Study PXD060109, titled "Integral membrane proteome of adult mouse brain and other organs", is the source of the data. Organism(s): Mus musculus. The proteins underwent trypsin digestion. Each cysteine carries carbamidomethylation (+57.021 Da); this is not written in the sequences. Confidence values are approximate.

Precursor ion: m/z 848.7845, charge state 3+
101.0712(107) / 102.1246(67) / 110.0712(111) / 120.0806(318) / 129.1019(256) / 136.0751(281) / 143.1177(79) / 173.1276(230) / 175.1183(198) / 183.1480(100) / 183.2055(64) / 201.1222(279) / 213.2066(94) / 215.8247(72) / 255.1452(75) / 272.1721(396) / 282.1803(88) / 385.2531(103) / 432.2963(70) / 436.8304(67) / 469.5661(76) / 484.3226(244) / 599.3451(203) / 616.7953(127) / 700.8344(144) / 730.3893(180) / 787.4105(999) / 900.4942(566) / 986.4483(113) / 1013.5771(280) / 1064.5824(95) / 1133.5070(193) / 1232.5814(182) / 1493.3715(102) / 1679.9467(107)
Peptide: SLYEYSKDFVVSLILGMDVIPR
Reliability: 0.99
Competing matches: n/a
Modifications: none | Error: -1.1 ppm | Explained intensity: 77% | Bond coverage: 13 of 21 | Protein match: Diacylglycerol lipase-beta (Daglb, Q91WC9) | Position in protein: 478-499 | Taxon: Mus musculus | Observed mass: 2543.332 Da | Residues the ladder does not order: S1-L2, Y3-D8, V11-L13
What each peak is: 175.1183 [y1], 272.1721 [y2], 385.2531 [y3], 484.3226 [y4], 599.3451 [y5], 730.3893 [y6], 787.4105 [y7], 900.4942 [y8], 1013.5771 [y9], 201.1222 [b2], 986.4483 [b8], 1133.5070 [b9], 1232.5814 [b10], 616.7953 [b10²⁺], 255.1452 [y2-NH3], 700.8344 [b12-H2O²⁺], 173.1276 [a2], 120.0806 [Imm-F], 136.0751 [Imm-Y]